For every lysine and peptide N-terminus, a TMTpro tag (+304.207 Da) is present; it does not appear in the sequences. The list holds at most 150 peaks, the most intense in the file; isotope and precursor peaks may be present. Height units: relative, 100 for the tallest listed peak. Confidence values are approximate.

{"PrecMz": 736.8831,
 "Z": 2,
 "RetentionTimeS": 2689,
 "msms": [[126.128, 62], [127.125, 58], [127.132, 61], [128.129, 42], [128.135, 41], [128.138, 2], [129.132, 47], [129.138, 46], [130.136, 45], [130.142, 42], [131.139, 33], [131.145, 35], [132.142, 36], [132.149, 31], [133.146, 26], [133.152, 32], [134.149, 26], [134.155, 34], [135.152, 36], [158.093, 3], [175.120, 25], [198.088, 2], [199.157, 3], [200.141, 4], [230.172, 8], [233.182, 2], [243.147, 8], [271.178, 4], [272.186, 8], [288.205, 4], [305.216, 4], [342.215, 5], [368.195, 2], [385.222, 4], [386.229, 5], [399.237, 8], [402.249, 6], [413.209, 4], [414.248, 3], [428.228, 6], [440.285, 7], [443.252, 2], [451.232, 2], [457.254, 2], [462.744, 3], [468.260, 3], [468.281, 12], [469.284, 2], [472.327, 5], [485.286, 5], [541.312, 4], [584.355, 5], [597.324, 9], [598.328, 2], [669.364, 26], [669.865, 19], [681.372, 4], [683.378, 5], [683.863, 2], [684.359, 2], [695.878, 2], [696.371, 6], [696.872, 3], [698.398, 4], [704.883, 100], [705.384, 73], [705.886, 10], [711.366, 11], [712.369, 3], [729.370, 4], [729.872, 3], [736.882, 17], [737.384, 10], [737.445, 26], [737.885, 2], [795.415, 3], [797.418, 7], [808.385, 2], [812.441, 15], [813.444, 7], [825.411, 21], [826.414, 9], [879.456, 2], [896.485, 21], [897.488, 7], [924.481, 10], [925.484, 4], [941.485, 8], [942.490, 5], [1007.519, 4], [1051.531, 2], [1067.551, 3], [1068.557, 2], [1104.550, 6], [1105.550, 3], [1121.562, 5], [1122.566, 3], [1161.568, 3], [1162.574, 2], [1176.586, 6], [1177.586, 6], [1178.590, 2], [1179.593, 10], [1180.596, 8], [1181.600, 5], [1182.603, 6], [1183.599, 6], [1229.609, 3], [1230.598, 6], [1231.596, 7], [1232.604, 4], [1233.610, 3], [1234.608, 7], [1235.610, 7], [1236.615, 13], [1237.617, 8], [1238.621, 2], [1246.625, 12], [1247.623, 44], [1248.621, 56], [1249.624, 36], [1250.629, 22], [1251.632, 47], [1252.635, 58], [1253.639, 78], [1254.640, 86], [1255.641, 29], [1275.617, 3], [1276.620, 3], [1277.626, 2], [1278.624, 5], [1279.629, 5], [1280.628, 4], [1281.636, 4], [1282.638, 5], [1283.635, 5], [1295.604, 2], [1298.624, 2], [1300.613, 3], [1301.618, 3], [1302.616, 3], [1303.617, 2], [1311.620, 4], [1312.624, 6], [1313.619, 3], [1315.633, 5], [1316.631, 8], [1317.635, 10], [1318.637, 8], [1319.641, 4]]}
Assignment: YENNVM[+15.9949]NIR (0.90)
Modifications: oxidation on M6
Precursor neutral mass: 1471.752 Da
Residues the ladder does not order: none
Ions assigned:
y1: 175.120
y2: 288.205
y3: 402.249
b1: 468.281
b2: 597.324
b3: 711.366
b4: 825.411
b5: 924.481
y1-NH3: 158.093
y2-NH3: 271.178
y3-NH3: 385.222
y4-CH4SO: 485.286
y5-CH4SO: 584.355
y6-CH4SO: 698.398
y7-CH4SO: 812.441
y8-CH4SO: 941.485
b4-NH3: 808.385
b6-CH4SO: 1007.519
b7-CH4SO: 1121.562
a1: 440.285
a3: 683.378
a4: 797.418
a5: 896.485
precursor-CH4SO++: 704.883
precursor++: 736.882
intact tag: 305.216
reporter ion: 126.128
reporter ion: 127.125
reporter ion: 127.132
reporter ion: 128.129
reporter ion: 128.135
reporter ion: 128.138
reporter ion: 129.132
reporter ion: 129.138
reporter ion: 130.136
reporter ion: 130.142
reporter ion: 131.139
reporter ion: 131.145
reporter ion: 132.142
reporter ion: 132.149
reporter ion: 133.146
reporter ion: 133.152
reporter ion: 134.149
reporter ion: 134.155
reporter ion: 135.152
b1 isotope: 469.284
b2 isotope: 598.328
precursor-CH4SO++ isotope: 705.384
precursor-CH4SO++ 2nd isotope: 705.886
b3 isotope: 712.369
precursor++ isotope: 737.384
precursor++ 2nd isotope: 737.885
y7-CH4SO isotope: 813.444
b4 isotope: 826.414
a5 isotope: 897.488
b5 isotope: 925.484
y8-CH4SO isotope: 942.490
b7-CH4SO isotope: 1122.566

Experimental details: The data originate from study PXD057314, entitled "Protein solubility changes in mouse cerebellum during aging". organism=Mus musculus. The sample: run type: fraction series; material: cerebellum; fraction: 64. Peptides were produced with trypsin as the protease. These are HCD spectra acquired on Orbitrap Exploris 480.